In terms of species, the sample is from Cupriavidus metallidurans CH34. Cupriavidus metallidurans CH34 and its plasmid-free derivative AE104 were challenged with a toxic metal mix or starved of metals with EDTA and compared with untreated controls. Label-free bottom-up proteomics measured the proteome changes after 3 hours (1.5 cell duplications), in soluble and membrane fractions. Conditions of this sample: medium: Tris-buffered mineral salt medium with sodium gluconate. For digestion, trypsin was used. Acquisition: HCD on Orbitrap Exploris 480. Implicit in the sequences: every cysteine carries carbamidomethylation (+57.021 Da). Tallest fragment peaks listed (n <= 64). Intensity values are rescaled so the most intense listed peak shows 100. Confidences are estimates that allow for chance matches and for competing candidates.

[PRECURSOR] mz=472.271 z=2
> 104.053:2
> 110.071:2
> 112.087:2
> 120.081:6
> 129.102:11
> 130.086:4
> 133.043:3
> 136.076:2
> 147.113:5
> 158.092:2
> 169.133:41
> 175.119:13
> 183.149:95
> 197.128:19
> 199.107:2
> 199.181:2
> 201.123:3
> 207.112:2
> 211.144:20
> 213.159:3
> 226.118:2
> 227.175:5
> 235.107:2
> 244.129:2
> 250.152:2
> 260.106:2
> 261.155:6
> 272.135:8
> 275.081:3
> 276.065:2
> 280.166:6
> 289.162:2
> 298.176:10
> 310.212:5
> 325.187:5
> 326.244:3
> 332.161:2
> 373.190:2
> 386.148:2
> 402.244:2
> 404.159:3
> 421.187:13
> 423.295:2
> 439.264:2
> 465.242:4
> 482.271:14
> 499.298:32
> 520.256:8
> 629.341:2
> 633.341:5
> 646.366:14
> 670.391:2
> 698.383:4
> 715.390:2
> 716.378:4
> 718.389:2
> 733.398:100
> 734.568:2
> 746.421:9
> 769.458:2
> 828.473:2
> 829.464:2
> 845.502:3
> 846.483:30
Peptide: PISFPLNR
Confidence: 99%
Competing matches: n/a
PTMs: none; Elemental formula: C44H70N12O11; Share of listed intensity explained: 67%; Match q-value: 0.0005; Neutral mass: 942.527 Da; Residues the ladder does not order: none
Assigned peaks: 112.09 R-NH3 immonium | 120.08 F immonium | 158.09 y1-NH3 | 175.12 y1 | 183.15 a2 | 201.12 int IS | 207.11 int SF-CO | 211.14 b2 | 235.11 int SF | 250.15 y4++ | 272.14 y2-NH3 | 280.17 b3-H2O | 289.16 y2 | 298.18 b3 | 325.19 int PLN | 332.16 int SFP | 402.24 y3 | 482.27 y4-NH3 | 499.30 y4 | 629.34 y5-NH3 | 646.37 y5 | 715.39 y6-H2O | 716.38 y6-NH3 | 733.40 y6 | 828.47 y7-H2O | 829.46 y7-NH3 | 846.48 y7